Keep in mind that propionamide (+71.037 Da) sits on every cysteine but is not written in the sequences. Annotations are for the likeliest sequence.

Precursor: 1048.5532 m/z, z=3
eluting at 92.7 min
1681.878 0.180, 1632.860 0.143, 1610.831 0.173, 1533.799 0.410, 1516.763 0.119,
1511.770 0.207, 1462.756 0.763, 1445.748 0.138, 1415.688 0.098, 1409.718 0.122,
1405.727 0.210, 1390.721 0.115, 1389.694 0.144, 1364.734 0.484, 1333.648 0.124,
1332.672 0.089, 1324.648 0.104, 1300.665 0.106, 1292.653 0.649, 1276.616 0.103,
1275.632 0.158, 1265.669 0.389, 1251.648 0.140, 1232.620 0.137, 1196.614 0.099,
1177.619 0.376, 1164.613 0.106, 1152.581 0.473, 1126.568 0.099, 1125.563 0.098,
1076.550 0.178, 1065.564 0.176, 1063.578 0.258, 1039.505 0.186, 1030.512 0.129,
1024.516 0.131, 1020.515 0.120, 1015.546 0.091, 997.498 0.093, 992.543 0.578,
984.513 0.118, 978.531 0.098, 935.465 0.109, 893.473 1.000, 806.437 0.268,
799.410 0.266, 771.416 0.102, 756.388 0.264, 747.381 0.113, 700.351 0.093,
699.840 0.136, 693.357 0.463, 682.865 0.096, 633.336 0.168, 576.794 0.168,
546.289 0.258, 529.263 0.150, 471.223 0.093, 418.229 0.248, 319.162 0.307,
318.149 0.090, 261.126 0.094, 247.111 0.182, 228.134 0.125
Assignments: int VQ = 228.134, int VM[Oxidation] = 247.111, int M[Oxidation]VA = 318.149, y3 = 319.162, y4 = 418.229, y5-NH3 = 529.263, y5 = 546.289, b11^2+ = 576.794, b12^2+ = 633.336, b13^2+ = 682.865, y6 = 693.357, b14-H2O^2+ = 747.381, b14^2+ = 756.388, a7 = 771.416, b7 = 799.410, y7 = 806.437, y8 = 893.473, b9-H2O = 935.465, y9 = 992.543, b10 = 1024.516, y10 = 1063.578, b21^2+ = 1076.550, b11 = 1152.581, y11 = 1177.619, b12 = 1265.669, y12-NH3 = 1275.632, y12 = 1292.653, b13 = 1364.734, y13 = 1405.727, y14 = 1462.756, b14 = 1511.770, y15-NH3 = 1516.763, y15 = 1533.799, b15 = 1610.831, y16 = 1632.860, b16 = 1681.878
Rank 1: ISSVQFHPGAQIVM[Oxidation]VAGLDNAVSLFQVDGK 99%
Modifications: oxidation on M14; Chemical formula: C140H223N37O43S; Theoretical neutral mass: 3142.6121 Da; Precursor error: +8.2 ppm; Matched intensity: 76%; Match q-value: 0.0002; Protein match: U3 small nucleolar RNA-associated protein 18 homolog (UTP18, Q9Y5J1); Protein positions: 254-283; Species: Homo sapiens; Measured neutral mass: 3142.638 Da; Order not shown by the fragments: I1-H7, P8-A10, D28-K30

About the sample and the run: Species sampled: Homo sapiens. Proteins were cut into peptides with trypsin. Which instrument and fragmentation? Q Exactive HF and HCD.